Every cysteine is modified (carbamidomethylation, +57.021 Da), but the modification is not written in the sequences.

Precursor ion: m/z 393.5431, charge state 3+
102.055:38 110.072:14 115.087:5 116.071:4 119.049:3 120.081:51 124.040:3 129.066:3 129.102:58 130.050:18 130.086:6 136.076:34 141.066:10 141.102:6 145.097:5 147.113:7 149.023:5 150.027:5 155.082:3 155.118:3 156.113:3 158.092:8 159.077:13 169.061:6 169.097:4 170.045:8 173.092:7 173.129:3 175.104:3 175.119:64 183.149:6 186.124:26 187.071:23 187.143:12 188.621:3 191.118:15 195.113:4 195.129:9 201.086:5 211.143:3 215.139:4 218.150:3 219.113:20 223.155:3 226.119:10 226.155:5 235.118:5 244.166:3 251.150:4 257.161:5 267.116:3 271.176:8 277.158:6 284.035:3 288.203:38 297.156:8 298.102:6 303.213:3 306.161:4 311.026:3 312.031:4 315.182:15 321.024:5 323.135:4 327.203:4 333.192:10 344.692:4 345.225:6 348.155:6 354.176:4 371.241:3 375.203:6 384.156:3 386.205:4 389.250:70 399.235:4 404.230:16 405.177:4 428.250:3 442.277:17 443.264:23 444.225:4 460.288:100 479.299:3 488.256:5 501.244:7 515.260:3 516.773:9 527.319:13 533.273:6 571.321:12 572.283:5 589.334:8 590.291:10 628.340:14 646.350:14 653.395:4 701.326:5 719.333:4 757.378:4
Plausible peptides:
#1 GKFAEGEATLR - 0.99
Mass error: -1.4 ppm
Matched intensity: 64%
Cleavages seen: 9 of 10
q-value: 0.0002
Source protein: Glutamine--tRNA ligase (Qars1, Q8BML9)
Location: 393-403
Taxon: Mus musculus
Measured neutral mass: 1177.607 Da
Order not fixed by the main ion series: G1-K2
Peak identities:
| m/z | ion |
|---|---|
| 102.055 | imm E |
| 120.081 | imm F |
| 145.097 | internal AT-CO |
| 155.082 | internal AT-H2O |
| 158.092 | y1-NH3 |
| 159.077 | internal EG-CO |
| 169.061 | internal EG-H2O |
| 169.097 | b2-NH3 |
| 173.092 | internal AT |
| 175.119 | y1 |
| 186.124 | b2 |
| 187.071 | internal EG |
| 187.143 | internal TL-CO |
| 191.118 | internal FA-CO |
| 195.129 | y3++ |
| 201.086 | internal AE |
| 215.139 | internal TL |
| 219.113 | internal FA |
| 271.176 | y2-NH3 |
| 288.203 | y2 |
| 315.182 | b3-H2O |
| 333.192 | b3 |
| 348.155 | internal FAE |
| 371.241 | y3-H2O |
| 389.250 | y3 |
| 404.230 | b4 |
| 405.177 | internal FAEG |
| 442.277 | y4-H2O |
| 443.264 | y4-NH3 |
| 460.288 | y4 |
| 515.260 | b5-H2O |
| 533.273 | b5 |
| 571.321 | y5-H2O |
| 572.283 | b6-H2O |
| 589.334 | y5 |
| 590.291 | b6 |
| 628.340 | y6-H2O |
| 646.350 | y6 |
| 701.326 | b7-H2O |
| 719.333 | b7 |
| 757.378 | y7-H2O |

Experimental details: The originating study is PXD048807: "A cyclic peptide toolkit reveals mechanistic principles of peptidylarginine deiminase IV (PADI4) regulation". The sample material stems from Mus musculus. Sample details: strain: E14 mouse embryonic stem cells; material: cell lysate; genotype: stable expression of human PADI4; extract: cyclic peptide pull-down. Protein cleavage by trypsin. Mass spectrometer Q Exactive, fragmentation HCD.